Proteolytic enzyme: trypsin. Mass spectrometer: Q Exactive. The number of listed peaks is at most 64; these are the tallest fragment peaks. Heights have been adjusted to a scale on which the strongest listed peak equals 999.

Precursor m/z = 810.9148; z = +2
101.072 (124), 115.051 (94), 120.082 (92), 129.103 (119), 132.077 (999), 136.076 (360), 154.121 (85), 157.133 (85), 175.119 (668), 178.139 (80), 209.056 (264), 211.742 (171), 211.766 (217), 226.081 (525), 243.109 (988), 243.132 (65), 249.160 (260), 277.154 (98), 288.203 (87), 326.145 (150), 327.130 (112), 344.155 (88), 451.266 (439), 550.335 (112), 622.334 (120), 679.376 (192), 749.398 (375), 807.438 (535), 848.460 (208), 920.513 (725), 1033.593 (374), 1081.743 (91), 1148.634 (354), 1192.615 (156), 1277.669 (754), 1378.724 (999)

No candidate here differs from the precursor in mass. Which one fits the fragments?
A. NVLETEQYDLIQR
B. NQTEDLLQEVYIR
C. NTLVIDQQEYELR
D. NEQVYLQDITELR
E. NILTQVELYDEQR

B fits best. Counting the matched b and y ions gives 2 for A, 13 for B, 2 for C, 2 for D and 1 for E.

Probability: 99%
Peak labels:
y1	175.119
y2	288.203
y3	451.266
y4	550.335
y5	679.376
y6	807.438
y7	920.513
y8	1033.593
y9	1148.634
y10	1277.669
y11	1378.724
b2	243.109
b3	344.155
b2-NH3	226.081
b3-H2O	326.145
b3-NH3	327.130
int(YI-CO)	249.160
int(YI)	277.154
imm. Q	101.072
imm. Y	136.076